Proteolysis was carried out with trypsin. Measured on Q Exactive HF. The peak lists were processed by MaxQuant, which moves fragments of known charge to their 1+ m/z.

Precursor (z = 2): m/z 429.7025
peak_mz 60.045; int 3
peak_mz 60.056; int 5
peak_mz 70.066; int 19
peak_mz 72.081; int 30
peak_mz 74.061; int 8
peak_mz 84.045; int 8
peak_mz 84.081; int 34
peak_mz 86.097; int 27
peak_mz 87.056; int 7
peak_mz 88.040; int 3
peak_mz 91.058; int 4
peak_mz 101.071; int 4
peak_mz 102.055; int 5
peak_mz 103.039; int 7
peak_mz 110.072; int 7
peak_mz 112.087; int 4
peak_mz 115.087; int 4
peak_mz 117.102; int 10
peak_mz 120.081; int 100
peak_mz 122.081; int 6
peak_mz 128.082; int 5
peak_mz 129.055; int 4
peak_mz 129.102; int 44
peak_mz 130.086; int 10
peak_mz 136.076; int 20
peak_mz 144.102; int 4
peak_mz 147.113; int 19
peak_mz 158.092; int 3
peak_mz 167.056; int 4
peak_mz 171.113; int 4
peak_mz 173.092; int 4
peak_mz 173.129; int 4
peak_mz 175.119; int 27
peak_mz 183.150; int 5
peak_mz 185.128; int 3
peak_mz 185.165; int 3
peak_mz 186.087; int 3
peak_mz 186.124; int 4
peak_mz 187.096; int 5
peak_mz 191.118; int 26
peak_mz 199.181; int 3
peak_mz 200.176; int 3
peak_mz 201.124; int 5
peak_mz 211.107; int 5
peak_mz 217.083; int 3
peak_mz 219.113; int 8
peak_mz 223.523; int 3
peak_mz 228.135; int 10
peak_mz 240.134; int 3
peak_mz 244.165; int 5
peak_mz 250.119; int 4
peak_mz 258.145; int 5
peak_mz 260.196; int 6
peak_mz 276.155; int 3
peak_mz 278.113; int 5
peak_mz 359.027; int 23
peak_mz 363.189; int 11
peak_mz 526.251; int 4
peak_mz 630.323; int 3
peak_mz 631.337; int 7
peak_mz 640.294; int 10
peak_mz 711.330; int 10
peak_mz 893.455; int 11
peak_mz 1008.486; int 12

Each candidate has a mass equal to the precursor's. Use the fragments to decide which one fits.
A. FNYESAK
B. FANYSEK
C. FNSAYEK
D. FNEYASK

Answer: B
Tally of matched b and y ions: 2 for A, 7 for B, 3 for C and 2 for D.

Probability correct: 0.99
Annotation:
* 147.113 = y1
* 276.155 = y2
* 363.189 = y3
* 526.251 = y4
* 640.294 = y5
* 711.330 = y6
* 219.113 = b2
* 129.102 = y1-H2O
* 130.086 = y1-NH3
* 258.145 = y2-H2O
* 191.118 = a2
* 60.045 = immonium S
* 84.045 = immonium E-H2O
* 84.081 = immonium K-NH3
* 87.056 = immonium N
* 102.055 = immonium E
* 120.081 = immonium F
* 136.076 = immonium Y